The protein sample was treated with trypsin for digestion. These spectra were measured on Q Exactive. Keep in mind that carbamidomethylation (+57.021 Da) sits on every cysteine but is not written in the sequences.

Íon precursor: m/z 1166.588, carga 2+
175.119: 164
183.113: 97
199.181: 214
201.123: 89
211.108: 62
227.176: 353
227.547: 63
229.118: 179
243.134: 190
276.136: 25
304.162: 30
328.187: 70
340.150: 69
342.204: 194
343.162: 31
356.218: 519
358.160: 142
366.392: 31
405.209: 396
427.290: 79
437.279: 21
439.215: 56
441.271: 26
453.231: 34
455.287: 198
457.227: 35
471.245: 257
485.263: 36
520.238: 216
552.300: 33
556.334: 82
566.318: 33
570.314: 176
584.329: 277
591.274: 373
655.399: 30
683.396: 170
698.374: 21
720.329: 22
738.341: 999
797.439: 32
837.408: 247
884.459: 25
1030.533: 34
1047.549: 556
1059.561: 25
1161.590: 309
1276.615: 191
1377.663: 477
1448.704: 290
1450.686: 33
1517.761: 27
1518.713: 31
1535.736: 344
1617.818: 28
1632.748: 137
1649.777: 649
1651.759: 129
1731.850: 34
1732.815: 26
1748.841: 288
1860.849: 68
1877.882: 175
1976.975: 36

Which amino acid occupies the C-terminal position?
That is arginine (R).

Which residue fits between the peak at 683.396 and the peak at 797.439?
The separation is 114.043, consistent with asparagine (N) at residue mass 114.043.

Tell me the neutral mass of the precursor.
It is 2331.161 Da, since (m/z − 1.00728) × 2 gives that value.

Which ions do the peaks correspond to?
175.119 [y1], 304.162 [y2], 405.209 [y3], 520.238 [y4], 591.274 [y5], 738.341 [y6], 837.408 [y7], 1047.549 [y9], 1161.590 [y10], 1276.615 [y11], 1377.663 [y12], 1448.704 [y13], 1535.736 [y14], 1649.777 [y15], 1748.841 [y16], 1877.882 [y17], 227.176 [b2], 356.218 [b3], 455.287 [b4], 584.329 [b5], 683.396 [b6], 797.439 [b7], 720.329 [y6-H2O], 1518.713 [y14-NH3], 1632.748 [y15-NH3], 1860.849 [y17-NH3], 437.279 [b4-H2O], 566.318 [b5-H2O], 199.181 [a2], 427.290 [a4], 556.334 [a5], 655.399 [a6], 201.123 [internal-EV-CO], 211.108 [internal-EV-H2O], 229.118 [internal-EV], 243.134 [internal-LE], 328.187 [internal-VEV], 340.150 [internal-EVE-H2O], 342.204 [internal-LEV], 343.162 [internal-EVN], 358.160 [internal-EVE], 457.227 [internal-EVEV], 471.245 [internal-LEVE]

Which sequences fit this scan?
ILEVEVNSATDNPLVFADTER - very strong, 99%